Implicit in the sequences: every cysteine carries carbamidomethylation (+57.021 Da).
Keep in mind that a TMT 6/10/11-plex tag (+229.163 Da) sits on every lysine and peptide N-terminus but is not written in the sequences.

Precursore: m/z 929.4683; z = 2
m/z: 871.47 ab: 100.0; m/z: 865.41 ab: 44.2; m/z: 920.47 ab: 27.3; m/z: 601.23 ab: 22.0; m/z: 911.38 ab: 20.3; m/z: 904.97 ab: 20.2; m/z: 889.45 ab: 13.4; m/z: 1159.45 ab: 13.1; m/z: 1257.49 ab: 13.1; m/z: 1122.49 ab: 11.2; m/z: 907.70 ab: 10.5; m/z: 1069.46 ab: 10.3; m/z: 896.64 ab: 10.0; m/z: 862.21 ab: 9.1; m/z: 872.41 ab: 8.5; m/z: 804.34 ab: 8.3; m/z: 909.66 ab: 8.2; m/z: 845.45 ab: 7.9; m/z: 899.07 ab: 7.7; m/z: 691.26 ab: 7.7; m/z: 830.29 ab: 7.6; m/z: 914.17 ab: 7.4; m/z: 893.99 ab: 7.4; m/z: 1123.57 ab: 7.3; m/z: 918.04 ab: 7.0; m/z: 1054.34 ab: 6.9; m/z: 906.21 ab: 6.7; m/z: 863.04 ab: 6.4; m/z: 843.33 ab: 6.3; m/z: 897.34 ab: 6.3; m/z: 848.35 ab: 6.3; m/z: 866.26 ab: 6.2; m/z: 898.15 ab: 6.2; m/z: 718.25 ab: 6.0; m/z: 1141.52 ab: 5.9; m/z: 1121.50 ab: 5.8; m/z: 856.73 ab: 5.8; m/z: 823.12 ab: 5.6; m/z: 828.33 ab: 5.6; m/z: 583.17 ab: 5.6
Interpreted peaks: none
ID: none found

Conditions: The sample comes from Homo sapiens. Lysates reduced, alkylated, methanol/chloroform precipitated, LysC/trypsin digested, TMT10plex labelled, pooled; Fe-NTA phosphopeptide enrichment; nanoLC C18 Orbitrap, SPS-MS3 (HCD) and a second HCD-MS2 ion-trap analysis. Conditions of this sample: material: liver biopsy; clinical group: chronic hepatitis C virus infection; treatment: before and after direct-acting antiviral therapy mixed in TMT plex. The mass spectrometer used for acquisition was Orbitrap Fusion. Fragment m/z values are accurate only to about 0.5.